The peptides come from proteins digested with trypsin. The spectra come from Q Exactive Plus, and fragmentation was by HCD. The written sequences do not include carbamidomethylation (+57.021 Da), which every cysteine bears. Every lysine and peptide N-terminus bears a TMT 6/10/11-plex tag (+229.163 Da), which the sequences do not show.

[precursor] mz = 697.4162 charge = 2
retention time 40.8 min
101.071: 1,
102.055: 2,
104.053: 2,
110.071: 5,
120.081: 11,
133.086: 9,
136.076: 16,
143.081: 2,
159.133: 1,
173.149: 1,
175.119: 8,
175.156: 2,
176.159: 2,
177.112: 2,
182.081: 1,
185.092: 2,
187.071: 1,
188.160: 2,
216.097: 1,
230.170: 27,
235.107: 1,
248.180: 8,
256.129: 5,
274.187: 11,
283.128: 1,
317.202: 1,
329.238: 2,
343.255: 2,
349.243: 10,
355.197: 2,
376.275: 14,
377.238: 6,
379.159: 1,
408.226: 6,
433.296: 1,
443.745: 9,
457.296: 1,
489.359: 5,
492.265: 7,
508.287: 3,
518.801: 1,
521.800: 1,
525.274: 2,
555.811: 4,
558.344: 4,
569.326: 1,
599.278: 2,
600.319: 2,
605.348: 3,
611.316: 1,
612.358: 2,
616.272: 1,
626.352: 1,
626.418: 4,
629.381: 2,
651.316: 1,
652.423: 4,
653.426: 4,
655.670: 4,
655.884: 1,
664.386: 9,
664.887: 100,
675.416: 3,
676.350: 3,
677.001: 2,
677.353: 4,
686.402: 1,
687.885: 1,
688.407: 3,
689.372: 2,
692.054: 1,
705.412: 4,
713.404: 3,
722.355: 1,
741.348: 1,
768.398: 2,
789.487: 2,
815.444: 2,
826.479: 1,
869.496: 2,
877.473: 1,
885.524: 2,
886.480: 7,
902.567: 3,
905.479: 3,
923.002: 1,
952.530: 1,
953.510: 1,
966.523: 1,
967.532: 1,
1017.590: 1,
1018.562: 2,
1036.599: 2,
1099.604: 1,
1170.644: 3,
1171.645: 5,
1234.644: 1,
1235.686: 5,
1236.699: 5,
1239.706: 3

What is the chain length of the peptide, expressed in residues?
Residue count: 7.

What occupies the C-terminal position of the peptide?
That is lysine (K).

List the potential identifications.
1) FDIYHLK - secure, 99%

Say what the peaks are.
y1 at 376.275; y2 at 489.359; y3 at 626.418; y4 at 789.487; y5 at 902.567; y6 at 1017.590; b1 at 377.238; b2 at 492.265; b3 at 605.348; b5 at 905.479; b6 at 1018.562; a1 at 349.243; a5 at 877.473; p-H2O++ at 688.407; imm(H) at 110.071; imm(F) at 120.081; imm(Y) at 136.076; intact tag at 230.170

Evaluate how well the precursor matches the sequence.
+0.5 ppm, based on a calculated m/z of 697.4158.

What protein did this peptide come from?
Histidine kinase-, DNA gyrase B-, and HSP90-like ATPase (E8L03_11390, A0ABX6NH80), residues 231 to 237.

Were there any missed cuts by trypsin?
It has none.

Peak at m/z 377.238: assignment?
It is b1 at m/z 377.238: the first residue (F), charge 1+.